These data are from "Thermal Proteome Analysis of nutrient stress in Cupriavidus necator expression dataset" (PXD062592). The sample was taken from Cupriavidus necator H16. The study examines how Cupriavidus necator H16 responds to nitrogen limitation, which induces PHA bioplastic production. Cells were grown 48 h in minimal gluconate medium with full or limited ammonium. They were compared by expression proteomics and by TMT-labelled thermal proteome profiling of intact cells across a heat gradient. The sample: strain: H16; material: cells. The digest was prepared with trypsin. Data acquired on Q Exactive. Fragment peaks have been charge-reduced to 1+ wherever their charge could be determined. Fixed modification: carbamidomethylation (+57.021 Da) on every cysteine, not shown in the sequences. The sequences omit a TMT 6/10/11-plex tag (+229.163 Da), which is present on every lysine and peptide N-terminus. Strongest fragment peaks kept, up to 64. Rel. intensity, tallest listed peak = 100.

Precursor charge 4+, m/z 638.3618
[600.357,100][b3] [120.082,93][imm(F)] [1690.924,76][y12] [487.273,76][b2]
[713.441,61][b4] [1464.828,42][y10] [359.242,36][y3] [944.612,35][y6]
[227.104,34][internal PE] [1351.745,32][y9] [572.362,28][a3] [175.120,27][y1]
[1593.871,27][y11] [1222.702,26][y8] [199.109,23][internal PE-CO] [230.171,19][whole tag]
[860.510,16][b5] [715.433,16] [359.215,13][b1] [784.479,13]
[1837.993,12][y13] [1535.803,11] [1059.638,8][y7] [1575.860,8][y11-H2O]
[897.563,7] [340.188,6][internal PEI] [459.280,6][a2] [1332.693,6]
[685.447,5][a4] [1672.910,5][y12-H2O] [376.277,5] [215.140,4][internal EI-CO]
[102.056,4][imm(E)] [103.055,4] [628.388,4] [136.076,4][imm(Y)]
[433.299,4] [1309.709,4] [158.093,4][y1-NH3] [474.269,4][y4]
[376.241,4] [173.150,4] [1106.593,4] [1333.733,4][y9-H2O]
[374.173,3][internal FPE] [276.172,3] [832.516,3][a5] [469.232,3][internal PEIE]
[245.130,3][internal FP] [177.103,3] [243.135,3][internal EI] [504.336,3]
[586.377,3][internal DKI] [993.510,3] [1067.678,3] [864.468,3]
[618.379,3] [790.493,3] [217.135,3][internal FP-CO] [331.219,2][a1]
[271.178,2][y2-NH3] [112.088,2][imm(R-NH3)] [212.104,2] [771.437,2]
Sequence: EQIIFPEIEYDKIDALR
Certainty: 0.99
Competing matches: nothing close
Calculated mass: 2549.4147 Da | Matched intensity: 89% | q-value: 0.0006